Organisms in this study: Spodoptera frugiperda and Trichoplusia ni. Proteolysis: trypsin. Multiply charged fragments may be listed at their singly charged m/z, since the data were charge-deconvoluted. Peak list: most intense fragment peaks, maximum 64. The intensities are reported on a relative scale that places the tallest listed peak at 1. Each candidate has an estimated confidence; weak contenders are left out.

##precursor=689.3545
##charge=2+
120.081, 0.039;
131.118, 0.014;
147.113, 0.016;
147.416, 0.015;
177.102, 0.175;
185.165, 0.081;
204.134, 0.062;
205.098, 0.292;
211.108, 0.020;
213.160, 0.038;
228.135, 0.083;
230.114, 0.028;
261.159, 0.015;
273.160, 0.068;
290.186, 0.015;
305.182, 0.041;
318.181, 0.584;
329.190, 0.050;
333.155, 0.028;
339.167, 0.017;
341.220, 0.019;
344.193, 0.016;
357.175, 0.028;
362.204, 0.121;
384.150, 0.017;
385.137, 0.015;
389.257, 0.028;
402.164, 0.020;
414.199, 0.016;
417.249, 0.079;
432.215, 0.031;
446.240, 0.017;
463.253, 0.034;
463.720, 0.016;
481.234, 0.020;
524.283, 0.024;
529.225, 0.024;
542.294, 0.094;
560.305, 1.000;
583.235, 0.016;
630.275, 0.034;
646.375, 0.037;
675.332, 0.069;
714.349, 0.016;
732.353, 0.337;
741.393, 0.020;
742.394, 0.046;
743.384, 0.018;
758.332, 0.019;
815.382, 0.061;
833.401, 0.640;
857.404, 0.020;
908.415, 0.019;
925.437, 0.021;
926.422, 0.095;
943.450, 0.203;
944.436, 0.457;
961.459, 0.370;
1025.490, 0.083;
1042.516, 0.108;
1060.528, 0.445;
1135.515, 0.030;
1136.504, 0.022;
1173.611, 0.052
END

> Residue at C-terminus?
The residue is lysine (K).

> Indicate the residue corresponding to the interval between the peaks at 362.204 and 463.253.
Taking the difference yields 101.049, in agreement with threonine (T), residue mass 101.048.

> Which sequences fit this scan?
{"GFIVQTGDPTGTGK": "confident, 99%"}

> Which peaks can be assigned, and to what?
560.305 (y6), 833.401 (y9), 318.181 (b3), 944.436 (y10-17), 1060.528 (y11), 961.459 (y10), 732.353 (y8), 205.098 (b2), 943.450 (y10-18), 177.102 (a2), 362.204 (y4), 1042.516 (y11-18), 542.294 (y6-18), 228.135 (int. VQ), 185.165 (int. IV-28), 417.249 (b4), 675.332 (y7), 204.134 (y2), 1173.611 (y12), 305.182 (y3), 120.081 (Imm-F), 213.160 (int. IV), 463.253 (y5), 389.257 (a4), 230.114 (int. QT), 357.175 (int. PTGT), 402.164 (int. QTGD), 481.234 (y10^2+), 341.220 (int. IVQ), 414.199 (int. PTGTG), 344.193 (y4-18), 714.349 (y8-18), 147.113 (y1), 261.159 (int. FI), 290.186 (a3)

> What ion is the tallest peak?
What appears at m/z 560.305 is y6, namely the last 6 residues (PTGTGK), charge 1+.

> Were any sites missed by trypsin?
Missed sites: 0.